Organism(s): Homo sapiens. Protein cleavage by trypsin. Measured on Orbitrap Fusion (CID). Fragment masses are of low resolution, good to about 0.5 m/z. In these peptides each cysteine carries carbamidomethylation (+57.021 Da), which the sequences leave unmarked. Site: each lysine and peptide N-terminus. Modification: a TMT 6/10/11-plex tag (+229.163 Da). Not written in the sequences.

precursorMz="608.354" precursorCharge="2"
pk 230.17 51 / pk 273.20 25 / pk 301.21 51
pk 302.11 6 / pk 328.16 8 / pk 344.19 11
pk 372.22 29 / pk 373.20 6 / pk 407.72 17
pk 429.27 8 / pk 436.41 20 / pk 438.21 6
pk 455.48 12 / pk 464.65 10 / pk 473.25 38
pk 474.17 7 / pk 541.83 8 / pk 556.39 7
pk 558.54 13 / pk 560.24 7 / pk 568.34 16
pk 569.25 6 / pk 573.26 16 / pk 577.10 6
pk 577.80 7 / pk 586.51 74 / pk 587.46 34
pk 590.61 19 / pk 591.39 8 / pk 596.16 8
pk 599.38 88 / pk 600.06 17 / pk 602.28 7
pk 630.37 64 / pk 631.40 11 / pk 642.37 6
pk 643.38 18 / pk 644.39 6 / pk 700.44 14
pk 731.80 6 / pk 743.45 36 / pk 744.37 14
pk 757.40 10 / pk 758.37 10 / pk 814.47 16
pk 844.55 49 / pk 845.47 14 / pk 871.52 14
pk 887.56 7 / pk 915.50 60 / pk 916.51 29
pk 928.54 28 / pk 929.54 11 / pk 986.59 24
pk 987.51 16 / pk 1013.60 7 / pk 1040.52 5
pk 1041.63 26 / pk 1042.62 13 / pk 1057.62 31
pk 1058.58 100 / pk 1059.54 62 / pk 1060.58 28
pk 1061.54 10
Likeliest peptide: AATLGGGGGGLR (99%)
Modifications: only the fixed ones; Elemental formula: C48[13C]4H91N16[15N]O16; Calculated monoisotopic mass: 1214.6934 Da; Intensity explained: 62%; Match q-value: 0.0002; Order taken from the database: none
Matched peaks: parent-H2O++ 599.38, b4 586.51, y8 630.37, y11 915.50, b1 301.21, y10 844.55, b3 473.25, y9 743.45, b4 M+1 587.46, y11 M+1 916.51, b2 372.22, b10 928.54, b11 1041.63, a1 273.20, b5 643.38, b8 814.47, y7 573.26, b4-H2O 568.34, y9 M+1 744.37, y10 M+1 845.47, b6 700.44, b9 871.52, b11 M+1 1042.62, a2 344.19, b10 M+1 929.54, y8 M+1 631.40, b7 757.40, y3-NH3 328.16, b3 M+1 474.17, a11 1013.60, y7-NH3 556.39, b2 M+1 373.20, b4-H2O M+1 569.25, b5 M+1 644.39